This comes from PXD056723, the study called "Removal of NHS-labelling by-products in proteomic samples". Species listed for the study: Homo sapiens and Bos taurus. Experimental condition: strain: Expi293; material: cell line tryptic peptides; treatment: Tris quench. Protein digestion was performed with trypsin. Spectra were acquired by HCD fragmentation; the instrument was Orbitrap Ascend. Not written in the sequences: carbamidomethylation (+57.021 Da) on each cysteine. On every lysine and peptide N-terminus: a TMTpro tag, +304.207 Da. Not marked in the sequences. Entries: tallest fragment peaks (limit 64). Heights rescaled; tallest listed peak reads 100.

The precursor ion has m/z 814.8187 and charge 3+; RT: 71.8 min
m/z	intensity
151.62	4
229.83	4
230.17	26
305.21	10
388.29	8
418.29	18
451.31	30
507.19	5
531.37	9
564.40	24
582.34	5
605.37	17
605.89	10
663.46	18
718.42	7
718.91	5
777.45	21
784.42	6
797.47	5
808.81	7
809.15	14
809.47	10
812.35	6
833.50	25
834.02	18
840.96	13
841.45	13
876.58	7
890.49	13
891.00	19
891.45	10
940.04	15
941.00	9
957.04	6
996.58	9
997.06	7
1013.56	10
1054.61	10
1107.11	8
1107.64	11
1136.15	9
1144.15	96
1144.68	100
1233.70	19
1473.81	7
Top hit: ILMDKPEMNVVLK
How sure: 0.99
PTMs: only the fixed ones | Theoretical neutral mass: 2441.4571 Da | Precursor error: -9.4 ppm | Share of listed intensity explained: 42% | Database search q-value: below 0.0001 | Source protein: Puromycin-sensitive aminopeptidase (NPEPPS, P55786) | Position in protein: 559-571 | Taxon: Homo sapiens | Measured neutral mass: 2441.434 Da | Order not shown by the fragments: M3-D4, P6-E7
Ions assigned:
151.62	4	unknown
229.83	4	unknown
230.17	26	unknown
305.21	10	intact tag
388.29	8	unknown
418.29	18	b(1)
451.31	30	y(1)
507.19	5	unknown
531.37	9	b(2)
564.40	24	y(2)
582.34	5	unknown
605.37	17	b(5)^2
605.89	10	unknown
663.46	18	y(3)
718.42	7	b(7)^2
718.91	5	unknown
777.45	21	b(4)
784.42	6	unknown
797.47	5	unknown
808.81	7	precursor-18^3
809.15	14	precursor-17^3
809.47	10	unknown
812.35	6	unknown
833.50	25	y(9)^2
834.02	18	unknown
840.96	13	b(9)^2
841.45	13	unknown
876.58	7	y(5)
890.49	13	b(10)^2
891.00	19	b(10)^2 iso1
891.45	10	unknown
940.04	15	b(11)^2
941.00	9	unknown
957.04	6	unknown
996.58	9	b(12)^2
997.06	7	unknown
1013.56	10	unknown
1054.61	10	unknown
1107.11	8	unknown
1107.64	11	unknown
1136.15	9	unknown
1144.15	96	unknown
1144.68	100	unknown
1233.70	19	y(8)
1473.81	7	unknown